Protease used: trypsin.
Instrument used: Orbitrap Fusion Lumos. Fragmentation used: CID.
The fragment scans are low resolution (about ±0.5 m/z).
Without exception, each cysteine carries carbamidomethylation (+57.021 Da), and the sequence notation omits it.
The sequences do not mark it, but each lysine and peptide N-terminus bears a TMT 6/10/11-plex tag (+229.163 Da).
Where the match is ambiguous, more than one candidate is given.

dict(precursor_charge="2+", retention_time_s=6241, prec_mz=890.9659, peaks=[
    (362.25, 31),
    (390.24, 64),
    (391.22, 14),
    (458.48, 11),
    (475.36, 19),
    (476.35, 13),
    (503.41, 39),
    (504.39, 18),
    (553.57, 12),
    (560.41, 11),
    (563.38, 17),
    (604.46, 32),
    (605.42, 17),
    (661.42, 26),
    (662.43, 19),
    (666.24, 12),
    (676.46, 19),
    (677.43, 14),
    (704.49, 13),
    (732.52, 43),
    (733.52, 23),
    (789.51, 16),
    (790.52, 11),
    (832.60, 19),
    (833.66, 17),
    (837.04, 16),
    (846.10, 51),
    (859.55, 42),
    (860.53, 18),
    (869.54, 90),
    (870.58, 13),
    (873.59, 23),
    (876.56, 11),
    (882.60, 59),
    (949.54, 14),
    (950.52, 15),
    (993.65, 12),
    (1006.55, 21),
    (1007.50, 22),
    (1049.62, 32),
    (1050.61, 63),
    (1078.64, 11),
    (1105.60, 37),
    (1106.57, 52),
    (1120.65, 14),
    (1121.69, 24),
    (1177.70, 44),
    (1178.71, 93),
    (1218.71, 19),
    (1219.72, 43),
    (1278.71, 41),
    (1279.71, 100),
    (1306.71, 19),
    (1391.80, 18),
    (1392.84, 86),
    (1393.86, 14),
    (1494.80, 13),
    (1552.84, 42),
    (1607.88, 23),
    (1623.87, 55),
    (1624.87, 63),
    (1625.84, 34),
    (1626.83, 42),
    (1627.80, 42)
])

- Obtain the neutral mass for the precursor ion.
  1779.917 Da, i.e. (m/z − 1.00728) × 2.

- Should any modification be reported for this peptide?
  No modification to report.

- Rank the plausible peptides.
  CLTGAGCGVLSSTLR
Chance of being right: 99%

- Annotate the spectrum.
  a1: 362.25
b1: 390.24
b1 13C: 391.22
a2: 475.36
y4: 476.35
b2: 503.41
y5: 563.38
b3: 604.46
b4: 661.42
y6: 676.46
a5: 704.49
b5: 732.52
b5 13C: 733.52
b6: 789.51
y8: 832.60
b7: 949.54
b8: 1006.55
y10: 1049.62
b9: 1105.60
y11: 1120.65
y12: 1177.70
b10: 1218.71
y13: 1278.71
y14: 1391.80
b12: 1392.84
b12 13C: 1393.86

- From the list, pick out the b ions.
  b1, b2, b3, b4, b5, b6, b7, b8, b9, b10 and b12.

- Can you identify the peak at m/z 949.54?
  m/z 949.54 is identified as b7, representing the first 7 residues (CLTGAGC), charge 1+.

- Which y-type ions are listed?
  y4, y5, y6, y8, y10, y11, y12, y13 and y14.

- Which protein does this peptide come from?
  Ribonuclease inhibitor (RNH1, P13489), residues 96 to 110.